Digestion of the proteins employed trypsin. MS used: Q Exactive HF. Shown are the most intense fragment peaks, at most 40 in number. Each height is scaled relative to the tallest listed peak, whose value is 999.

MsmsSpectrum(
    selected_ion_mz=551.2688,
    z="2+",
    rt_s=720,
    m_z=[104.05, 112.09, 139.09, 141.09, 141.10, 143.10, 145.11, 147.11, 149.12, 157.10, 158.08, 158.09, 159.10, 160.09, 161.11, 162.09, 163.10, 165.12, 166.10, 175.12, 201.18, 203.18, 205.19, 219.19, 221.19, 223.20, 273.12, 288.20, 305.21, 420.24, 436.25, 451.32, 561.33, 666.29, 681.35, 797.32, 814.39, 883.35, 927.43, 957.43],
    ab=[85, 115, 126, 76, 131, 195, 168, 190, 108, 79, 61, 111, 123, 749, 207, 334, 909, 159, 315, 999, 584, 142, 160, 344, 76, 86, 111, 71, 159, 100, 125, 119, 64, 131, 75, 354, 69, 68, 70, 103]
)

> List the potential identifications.
[+304.2054]-MSSAMDR
Confidence: 95%

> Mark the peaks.
175.12 is y1 | 305.21 is tag ion | 666.29 is y6 | 436.25 is b1 | 112.09 is Imm-R-NH3 | 273.12 is y2-NH3 | 158.09 is y1-NH3 | 104.05 is Imm-M | 681.35 is b4 | 927.43 is b6

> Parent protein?
Heterogeneous nuclear ribonucleoprotein M (A0A3Q1FUW1), residues 503 to 509.

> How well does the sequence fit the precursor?
The mass error is -2.8 ppm, as the calculated m/z is 551.2703.

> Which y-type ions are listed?
y1 and y6.

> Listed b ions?
b1, b4 and b6.